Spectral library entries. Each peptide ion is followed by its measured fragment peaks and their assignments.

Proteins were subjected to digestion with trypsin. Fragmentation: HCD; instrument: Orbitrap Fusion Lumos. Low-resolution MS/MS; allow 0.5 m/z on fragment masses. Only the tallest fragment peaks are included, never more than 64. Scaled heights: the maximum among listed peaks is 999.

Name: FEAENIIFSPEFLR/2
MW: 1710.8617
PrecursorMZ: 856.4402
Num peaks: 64
175.0 75 y_1
200.2 46
201.1 66
228.1 53
244.1 67
249.1 162 a_2
277.1 265 b_2
315.1 120
330.2 55 b_3-H2O
348.1 201 b_3
357.2 56
374.2 50
400.2 55
428.2 57
429.0 49
435.3 94 y_3
444.2 50
459.2 52 b_4-H2O
477.2 45 b_4
511.2 46
538.3 50
540.3 65
546.2 76
557.4 51
568.3 44
574.2 169 b_5-NH3
575.2 68 b_5-NH3 M+1
591.3 107 b_5
592.3 46 b_5 M+1
644.4 99 y_5-NH3
659.3 88
660.4 63
661.4 197 y_5
662.4 102 y_5 M+1
670.4 48
672.7 52
680.8 49
687.4 60 b_6-NH3
704.4 138 b_6
731.3 64 y_6-NH3
748.4 366 y_6
749.4 188 y_6 M+1
750.3 47
830.7 49
839.5 79
895.5 805 y_7
896.5 517 y_7 M+1
897.4 91
990.5 49 y_8-H2O
1008.6 999 y_8
1009.6 833
1010.6 142
1018.5 50
1121.7 267 y_9
1122.6 177 y_9 M+1
1123.6 48
1235.7 331 y_10
1236.7 234 y_10 M+1
1237.7 47
1364.7 95 y_11
1365.8 99 y_11 M+1
1435.8 172 y_12
1436.8 100 y_12 M+1
1437.9 58
Estimated confidence: 0.99

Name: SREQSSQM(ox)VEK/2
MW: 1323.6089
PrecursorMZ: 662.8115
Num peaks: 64
240.2 23
258.2 62 y_2-H2O
276.2 43 y_2
343.2 31
375.3 43 y_3
393.3 23
402.2 40
441.4 25
443.7 46
458.2 61
466.8 25
467.8 27
475.7 56
476.3 31
507.4 43
517.3 61
535.4 31
548.3 23
549.3 28
557.5 26
565.3 25
566.5 23
567.4 27
571.3 28 b_5-NH3
572.2 27
587.7 25
588.4 54 b_5
589.4 24 b_5 M+1
591.4 24
599.4 94
600.4 26
603.4 49
604.4 23
613.5 24
617.4 25
619.4 29 y_10(2+)
622.0 78
622.9 46
623.8 23
631.1 999
631.9 196
633.2 26
645.4 119
646.3 79
654.0 91 precursor-H2O(2+)
654.9 70
656.0 23
675.4 28 b_6
775.4 26 a_7
803.4 87 b_7
804.4 35 b_7 M+1
886.4 52
887.3 23
950.5 55 b_8
951.5 26 b_8 M+1
957.5 25
985.6 38
986.5 27
1021.5 29 a_9
1049.5 45 b_9
1114.6 71
1115.6 30
1178.5 45 b_10
1179.6 30 b_10 M+1
Estimated confidence: 0.99